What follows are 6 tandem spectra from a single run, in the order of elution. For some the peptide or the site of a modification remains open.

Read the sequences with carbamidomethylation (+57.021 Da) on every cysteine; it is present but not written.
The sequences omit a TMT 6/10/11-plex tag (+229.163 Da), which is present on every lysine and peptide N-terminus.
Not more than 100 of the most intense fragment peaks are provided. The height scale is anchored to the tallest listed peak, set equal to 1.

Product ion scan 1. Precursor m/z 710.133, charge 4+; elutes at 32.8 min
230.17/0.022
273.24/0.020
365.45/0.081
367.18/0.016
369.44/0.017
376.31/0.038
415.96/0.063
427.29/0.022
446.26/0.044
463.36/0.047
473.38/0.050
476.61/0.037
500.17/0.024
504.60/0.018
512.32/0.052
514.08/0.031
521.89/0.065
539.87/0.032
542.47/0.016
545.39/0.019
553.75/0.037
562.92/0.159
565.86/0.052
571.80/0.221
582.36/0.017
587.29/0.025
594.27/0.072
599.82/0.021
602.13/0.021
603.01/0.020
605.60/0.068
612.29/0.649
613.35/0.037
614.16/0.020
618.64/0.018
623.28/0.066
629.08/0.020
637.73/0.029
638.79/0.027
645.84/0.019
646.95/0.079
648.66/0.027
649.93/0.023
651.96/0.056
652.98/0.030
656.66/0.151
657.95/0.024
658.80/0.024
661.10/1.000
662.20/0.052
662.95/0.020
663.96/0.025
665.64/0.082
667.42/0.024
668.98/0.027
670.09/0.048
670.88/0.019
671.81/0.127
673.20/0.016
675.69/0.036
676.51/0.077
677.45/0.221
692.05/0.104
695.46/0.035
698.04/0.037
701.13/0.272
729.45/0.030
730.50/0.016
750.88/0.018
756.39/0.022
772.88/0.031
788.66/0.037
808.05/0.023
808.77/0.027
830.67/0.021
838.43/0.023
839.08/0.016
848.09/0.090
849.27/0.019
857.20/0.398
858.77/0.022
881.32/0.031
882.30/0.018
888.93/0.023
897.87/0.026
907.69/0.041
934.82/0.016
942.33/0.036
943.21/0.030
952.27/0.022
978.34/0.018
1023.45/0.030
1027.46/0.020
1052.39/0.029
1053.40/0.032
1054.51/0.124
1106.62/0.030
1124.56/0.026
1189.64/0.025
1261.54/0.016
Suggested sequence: NSSS[Phospho]PVAATPASVNTTPDKPK via the M+1 peak (tentative, 60%); alternatively NS[Phospho]SSPVAATPASVNTTPDKPK via the M+1 peak (speculative, 20%); alternatively NSS[Phospho]SPVAATPASVNTTPDKPK via the M+1 peak (speculative, 15%)
The fragments leave the site open.
Ions assigned, assuming the first: y12²⁺ at 857.20; y12³⁺ at 571.80; y13²⁺ at 907.69; y1 at 376.31; b6 at 881.32; b8 at 1023.45; b9 at 1124.56; b4-H3PO4 at 587.29; y3 at 830.67; b6 iso1 at 882.30

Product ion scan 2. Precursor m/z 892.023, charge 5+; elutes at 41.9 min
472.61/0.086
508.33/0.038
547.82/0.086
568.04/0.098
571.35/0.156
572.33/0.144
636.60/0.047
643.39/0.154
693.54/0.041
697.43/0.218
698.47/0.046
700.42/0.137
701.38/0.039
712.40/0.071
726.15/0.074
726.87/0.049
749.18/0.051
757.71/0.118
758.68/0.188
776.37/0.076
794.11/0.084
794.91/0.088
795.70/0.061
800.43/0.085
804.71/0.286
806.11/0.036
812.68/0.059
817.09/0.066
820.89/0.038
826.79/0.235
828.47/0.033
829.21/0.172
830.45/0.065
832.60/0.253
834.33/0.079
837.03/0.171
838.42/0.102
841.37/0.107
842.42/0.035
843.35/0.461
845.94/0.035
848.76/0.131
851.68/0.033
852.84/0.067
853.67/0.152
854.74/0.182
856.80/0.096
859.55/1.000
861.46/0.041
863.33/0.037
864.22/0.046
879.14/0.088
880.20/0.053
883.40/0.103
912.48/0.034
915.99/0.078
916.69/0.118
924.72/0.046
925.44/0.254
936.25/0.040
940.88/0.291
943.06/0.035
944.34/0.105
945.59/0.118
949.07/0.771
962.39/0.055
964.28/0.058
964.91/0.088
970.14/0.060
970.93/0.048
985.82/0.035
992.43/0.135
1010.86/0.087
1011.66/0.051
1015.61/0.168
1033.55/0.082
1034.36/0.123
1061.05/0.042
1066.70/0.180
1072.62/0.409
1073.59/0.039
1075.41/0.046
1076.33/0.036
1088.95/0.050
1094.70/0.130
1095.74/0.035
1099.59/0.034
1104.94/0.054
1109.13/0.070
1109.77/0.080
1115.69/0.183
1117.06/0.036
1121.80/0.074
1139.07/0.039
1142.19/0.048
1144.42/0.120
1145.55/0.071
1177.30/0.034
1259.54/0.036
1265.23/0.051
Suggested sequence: NQVEEDAEDS[Phospho]GEADDEEKPEIHKPGQN[Deamidated]SFSK (good, 85%)
Ions assigned: y19³⁺ at 949.07; y23-H3PO4³⁺ at 1072.62; y18³⁺ at 925.44; y4 at 697.43; b7 at 1015.61; b3 at 571.35; b4 at 700.42; y16³⁺ at 848.76; y8 at 1094.70; b8 at 1144.42; b6 at 944.34; y8²⁺ at 547.82; b8 iso1 at 1145.55; y4 iso1 at 698.47; b4 iso1 at 701.38; b9 at 1259.54; y8 iso1 at 1095.74

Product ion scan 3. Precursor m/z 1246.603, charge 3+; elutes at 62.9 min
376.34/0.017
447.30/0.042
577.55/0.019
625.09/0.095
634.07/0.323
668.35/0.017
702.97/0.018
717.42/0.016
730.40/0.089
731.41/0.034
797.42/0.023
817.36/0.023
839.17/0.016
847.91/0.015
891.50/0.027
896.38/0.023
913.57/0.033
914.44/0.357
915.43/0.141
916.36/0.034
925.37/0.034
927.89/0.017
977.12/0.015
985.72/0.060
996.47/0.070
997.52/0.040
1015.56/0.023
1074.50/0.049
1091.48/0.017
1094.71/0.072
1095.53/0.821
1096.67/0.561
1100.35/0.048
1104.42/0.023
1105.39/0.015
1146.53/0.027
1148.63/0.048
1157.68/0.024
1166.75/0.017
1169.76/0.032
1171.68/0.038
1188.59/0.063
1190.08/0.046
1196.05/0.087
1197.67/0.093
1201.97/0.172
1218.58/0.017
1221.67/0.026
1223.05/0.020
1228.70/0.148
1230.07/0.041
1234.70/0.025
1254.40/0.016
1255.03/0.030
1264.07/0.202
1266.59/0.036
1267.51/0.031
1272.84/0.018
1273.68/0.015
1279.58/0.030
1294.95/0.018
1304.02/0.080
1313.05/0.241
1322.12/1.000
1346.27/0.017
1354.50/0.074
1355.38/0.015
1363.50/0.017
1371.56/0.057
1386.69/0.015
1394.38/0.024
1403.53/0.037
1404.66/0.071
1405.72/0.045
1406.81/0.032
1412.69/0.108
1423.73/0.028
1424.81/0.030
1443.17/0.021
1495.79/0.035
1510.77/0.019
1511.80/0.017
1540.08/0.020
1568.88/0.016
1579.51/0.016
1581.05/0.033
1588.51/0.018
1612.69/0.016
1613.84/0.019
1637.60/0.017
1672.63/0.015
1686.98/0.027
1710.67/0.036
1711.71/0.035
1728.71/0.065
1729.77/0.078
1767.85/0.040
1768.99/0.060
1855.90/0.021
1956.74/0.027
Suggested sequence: AYLGYQAVPSGSSGSLSTSSSSS[Phospho]PPGTPSPADAK via the M+1 peak (good, 90%)
Ions assigned: b8 at 1095.53; b8 iso1 at 1096.67; y7 at 914.44; y11²⁺ at 634.07; y25-H2O²⁺ at 1264.07; y7 iso1 at 915.43; y5 at 730.40; b7 at 996.47; y2 at 447.30; b16 at 1767.85; y11 at 1266.59; y5 iso1 at 731.41; b6 at 925.37; y11 iso1 at 1267.51; b10 at 1279.58; b12 iso1 at 1424.81; b12 at 1423.73; y16²⁺ at 891.50; y22²⁺ at 1157.68; y6 at 817.36; y8 at 1015.56; y7-H2O at 896.38; b5 at 797.42

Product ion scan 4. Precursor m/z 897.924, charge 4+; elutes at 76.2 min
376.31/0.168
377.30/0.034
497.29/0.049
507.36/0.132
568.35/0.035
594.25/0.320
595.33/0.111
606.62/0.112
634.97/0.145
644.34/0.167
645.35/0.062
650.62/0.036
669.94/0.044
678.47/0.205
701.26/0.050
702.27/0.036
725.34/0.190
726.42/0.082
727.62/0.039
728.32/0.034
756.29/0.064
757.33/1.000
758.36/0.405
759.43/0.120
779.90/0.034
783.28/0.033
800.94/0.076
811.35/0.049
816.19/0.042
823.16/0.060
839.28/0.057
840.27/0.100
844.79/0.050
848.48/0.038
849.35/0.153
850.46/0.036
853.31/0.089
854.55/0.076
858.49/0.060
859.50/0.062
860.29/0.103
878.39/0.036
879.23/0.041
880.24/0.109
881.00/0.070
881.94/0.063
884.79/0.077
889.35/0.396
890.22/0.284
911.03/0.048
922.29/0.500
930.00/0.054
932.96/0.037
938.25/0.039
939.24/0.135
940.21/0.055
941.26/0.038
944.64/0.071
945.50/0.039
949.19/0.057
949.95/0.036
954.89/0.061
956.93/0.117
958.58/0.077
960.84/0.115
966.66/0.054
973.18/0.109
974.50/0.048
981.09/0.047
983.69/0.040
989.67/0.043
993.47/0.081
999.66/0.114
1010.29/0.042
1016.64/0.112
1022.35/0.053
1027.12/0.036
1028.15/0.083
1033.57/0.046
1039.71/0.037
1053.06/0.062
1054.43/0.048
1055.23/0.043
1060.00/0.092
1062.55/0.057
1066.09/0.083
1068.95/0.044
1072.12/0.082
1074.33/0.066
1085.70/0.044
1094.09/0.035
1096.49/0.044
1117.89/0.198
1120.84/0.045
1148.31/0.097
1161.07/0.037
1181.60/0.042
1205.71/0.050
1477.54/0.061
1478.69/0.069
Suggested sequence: DSLVLPPTQSSSDSS[Phospho]PPEVSGPSSSQMSMK via the M+1 peak (speculative, 30%); alternatively DSLVLPPTQSSSDS[Phospho]SPPEVSGPSSSQMSMK via the M+1 peak (speculative, 15%); alternatively DSLVLPPTQ[Deamidated]SSSDSS[Phospho]PPEVSGPSSSQMSMK (speculative, 10%); alternatively DSLVLPPTQSSS[Phospho]DSSPPEVSGPSSSQMSMK via the M+1 peak (speculative, 10%)
Ions assigned, assuming the first: b5 at 757.33; b5 iso1 at 758.36; y15²⁺ at 889.35; y3 at 594.25; y11²⁺ at 678.47; y19²⁺ at 1117.89; y4 at 725.34; y1 at 376.31; b4 at 644.34; y10²⁺ at 634.97; y2 at 507.36; y9²⁺ at 606.62; y17²⁺ at 1016.64; y3 iso1 at 595.33; y16²⁺ at 973.18; y5 at 853.31; y4 iso1 at 726.42; b4 iso1 at 645.35; y8-H2O at 1096.49; y1 iso1 at 377.30

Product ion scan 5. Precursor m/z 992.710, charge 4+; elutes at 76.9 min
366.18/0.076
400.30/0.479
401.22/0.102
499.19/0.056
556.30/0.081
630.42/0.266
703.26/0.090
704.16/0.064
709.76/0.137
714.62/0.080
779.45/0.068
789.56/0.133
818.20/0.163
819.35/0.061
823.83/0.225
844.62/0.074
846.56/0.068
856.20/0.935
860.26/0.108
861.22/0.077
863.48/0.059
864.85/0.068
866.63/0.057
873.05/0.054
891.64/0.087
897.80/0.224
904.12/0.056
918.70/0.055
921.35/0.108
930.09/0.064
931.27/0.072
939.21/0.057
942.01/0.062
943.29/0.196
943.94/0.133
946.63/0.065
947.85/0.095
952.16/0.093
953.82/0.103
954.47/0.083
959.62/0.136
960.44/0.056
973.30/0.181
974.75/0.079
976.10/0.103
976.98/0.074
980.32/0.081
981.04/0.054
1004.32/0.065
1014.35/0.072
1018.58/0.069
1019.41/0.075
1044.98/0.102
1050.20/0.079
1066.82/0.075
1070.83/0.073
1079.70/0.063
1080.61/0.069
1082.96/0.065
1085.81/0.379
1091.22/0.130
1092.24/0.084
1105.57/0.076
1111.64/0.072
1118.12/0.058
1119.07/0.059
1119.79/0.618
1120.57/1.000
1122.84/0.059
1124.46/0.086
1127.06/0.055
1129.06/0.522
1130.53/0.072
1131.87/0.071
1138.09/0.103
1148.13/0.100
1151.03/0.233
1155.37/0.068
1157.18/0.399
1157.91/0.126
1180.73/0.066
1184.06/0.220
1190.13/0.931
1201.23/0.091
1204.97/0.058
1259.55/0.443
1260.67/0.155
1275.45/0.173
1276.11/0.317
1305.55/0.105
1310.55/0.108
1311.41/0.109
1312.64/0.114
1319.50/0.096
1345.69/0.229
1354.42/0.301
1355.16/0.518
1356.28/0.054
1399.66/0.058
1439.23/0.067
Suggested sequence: SGEIPSEQHPGASAS[Phospho]PPCASPPVSAPASWDFGVPQR via the M+1 peak (fair, 70%); alternatively SGEIPS[Phospho]EQHPGASASPPCASPPVSAPASWDFGVPQR via the M+1 peak (speculative, 15%); alternatively SGEIPSEQHPGAS[Phospho]ASPPCASPPVSAPASWDFGVPQR via the M+1 peak (speculative, 10%)
The fragments leave the site open.
Ions assigned, assuming the first: y16²⁺ at 856.20; b20²⁺ at 1129.06; y3 at 400.30; y11 at 1259.55; b19²⁺ or y31³⁺ at 1085.81; b25²⁺ or b26-H3PO4²⁺ at 1354.42; y11²⁺ at 630.42; b25-H2O²⁺ at 1345.69; b15-H3PO4²⁺ at 823.83; b23²⁺ at 1275.45; y7 at 818.20; y11 iso1 at 1260.67; b14²⁺ at 789.56; y12-H2O at 1312.64; b16²⁺ or b17-H3PO4²⁺ at 921.35; b25-H3PO4²⁺ at 1305.55; y3 iso1 at 401.22; b24²⁺ at 1319.50; y6 at 703.26; y5 at 556.30; y8 at 1004.32; y7 iso1 at 819.35; y13-H2O at 1399.66; y4 at 499.19

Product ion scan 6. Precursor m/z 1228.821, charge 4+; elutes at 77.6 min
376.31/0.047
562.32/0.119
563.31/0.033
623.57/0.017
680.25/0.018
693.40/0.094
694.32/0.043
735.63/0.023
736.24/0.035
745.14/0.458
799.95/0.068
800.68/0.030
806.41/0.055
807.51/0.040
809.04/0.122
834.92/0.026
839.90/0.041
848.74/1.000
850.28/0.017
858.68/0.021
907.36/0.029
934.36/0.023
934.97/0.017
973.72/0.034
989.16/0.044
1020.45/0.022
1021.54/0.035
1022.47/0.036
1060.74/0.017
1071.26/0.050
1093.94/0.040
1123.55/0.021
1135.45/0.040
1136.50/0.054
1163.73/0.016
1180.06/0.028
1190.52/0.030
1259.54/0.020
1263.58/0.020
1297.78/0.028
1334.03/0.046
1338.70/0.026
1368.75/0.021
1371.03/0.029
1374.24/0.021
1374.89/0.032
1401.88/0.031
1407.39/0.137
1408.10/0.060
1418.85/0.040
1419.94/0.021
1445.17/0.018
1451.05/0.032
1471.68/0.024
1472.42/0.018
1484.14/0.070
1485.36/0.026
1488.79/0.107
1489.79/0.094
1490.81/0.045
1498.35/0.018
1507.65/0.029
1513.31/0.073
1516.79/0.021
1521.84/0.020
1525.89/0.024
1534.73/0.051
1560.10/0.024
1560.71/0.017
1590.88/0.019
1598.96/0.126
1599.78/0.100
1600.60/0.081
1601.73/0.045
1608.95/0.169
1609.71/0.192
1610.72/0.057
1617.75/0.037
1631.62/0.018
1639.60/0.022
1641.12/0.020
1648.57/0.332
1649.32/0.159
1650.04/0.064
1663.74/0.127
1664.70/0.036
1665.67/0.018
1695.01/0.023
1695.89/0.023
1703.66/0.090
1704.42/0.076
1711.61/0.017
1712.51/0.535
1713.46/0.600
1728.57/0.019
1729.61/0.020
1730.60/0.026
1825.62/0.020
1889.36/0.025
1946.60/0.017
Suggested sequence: YGTELNQGDMKPPSYDS[Phospho]DEGN[Deamidated]ETEVQPQQNSQLMWK (fair, 65%); alternatively YGTELNQ[Deamidated]GDMKPPSYDS[Phospho]DEGNETEVQPQQNSQLMWK (speculative, 10%); alternatively YGTELN[Deamidated]QGDMKPPSYDS[Phospho]DEGNETEVQPQQNSQLMWK (speculative, 5%)
Ions assigned, assuming the first: b11²⁺ at 848.74; b27-H3PO4²⁺ or b26²⁺ at 1712.51; y10²⁺ at 745.14; b25²⁺ at 1648.57; y25²⁺ at 1608.95; b26-H3PO4²⁺ at 1663.74; y11-H2O or b24²⁺ at 1598.96; y11²⁺ at 809.04; y2 at 562.32; y10 at 1488.79; y3 at 693.40; y10 iso1 at 1489.79; b26-H2O²⁺ at 1703.66; b22²⁺ at 1484.14; y4 at 806.41; b23²⁺ at 1534.73; y1 at 376.31; b14²⁺ at 989.16; y3 iso1 at 694.32; y6 at 1021.54; y2 iso1 at 563.31; b9-NH3 at 1190.52; b6 at 907.36; b10 at 1338.70; b29²⁺ at 1889.36

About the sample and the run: The biological material was derived from Homo sapiens. The study examines how short (3 h) amino acid withdrawal remodels the phosphoproteome of cytosolic and nuclear fractions of HEK293T cells. Fractionated samples from fed and starved cells were combined by TMT labelling, enriched for phosphopeptides and split into high-pH fractions. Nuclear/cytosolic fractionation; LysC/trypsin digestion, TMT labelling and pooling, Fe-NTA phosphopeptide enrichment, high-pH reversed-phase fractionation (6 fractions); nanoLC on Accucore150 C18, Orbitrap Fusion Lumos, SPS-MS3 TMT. The sample: strain: HEK293T; material: cells; extract: phosphopeptide enrichment (Fe-NTA); fraction: 6. The protein sample was treated with trypsin for digestion. Fragmentation: CID; instrument: Orbitrap Fusion Lumos. Fragments were measured at unit resolution, so match them within 0.5 m/z.